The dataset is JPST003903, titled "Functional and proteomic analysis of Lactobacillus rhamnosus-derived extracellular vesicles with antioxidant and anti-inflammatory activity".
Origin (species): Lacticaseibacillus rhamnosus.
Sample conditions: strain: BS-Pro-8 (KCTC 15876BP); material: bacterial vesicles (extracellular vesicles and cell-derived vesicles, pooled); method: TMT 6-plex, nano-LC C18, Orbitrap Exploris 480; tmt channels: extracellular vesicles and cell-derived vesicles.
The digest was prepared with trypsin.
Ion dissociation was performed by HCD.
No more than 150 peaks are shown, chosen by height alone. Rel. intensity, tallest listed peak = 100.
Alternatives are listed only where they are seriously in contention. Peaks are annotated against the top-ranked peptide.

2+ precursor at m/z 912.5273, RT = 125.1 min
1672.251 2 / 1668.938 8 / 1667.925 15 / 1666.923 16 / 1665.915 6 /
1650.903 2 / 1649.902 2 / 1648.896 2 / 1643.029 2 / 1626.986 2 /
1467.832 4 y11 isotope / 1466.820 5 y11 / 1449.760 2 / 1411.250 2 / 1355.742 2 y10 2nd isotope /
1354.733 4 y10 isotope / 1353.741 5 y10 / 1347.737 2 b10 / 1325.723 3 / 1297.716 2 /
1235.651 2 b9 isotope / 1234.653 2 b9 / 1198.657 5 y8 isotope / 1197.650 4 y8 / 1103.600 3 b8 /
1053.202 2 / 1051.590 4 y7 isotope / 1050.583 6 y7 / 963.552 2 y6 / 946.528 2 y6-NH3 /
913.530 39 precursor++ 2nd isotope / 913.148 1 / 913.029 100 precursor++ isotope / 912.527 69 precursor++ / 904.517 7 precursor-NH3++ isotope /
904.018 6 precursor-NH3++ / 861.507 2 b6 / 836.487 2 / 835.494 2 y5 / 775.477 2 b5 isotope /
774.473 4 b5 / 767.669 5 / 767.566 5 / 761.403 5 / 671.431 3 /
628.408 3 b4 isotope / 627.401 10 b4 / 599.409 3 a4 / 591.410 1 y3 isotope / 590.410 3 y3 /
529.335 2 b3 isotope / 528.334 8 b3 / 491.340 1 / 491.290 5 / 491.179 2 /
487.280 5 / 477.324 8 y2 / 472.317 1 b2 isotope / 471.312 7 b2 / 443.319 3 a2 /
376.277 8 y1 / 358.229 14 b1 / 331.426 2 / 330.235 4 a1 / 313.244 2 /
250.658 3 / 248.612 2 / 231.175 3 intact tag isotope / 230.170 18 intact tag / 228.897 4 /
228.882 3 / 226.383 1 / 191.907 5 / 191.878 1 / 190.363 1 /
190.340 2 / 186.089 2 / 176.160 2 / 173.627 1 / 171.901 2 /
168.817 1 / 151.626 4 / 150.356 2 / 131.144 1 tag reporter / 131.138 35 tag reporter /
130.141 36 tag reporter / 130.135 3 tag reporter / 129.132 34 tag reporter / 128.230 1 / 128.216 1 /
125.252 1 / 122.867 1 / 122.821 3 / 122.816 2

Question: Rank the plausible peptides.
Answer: [TMT6plex]-QLGVFSQNMLTK[TMT6plex], 0.99

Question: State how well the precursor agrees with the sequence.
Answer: Expected m/z 912.5263; deviation +1.1 ppm.

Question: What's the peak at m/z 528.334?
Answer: m/z 528.334 is labelled b3, which refers to the first 3 residues (QLG), charge 1+.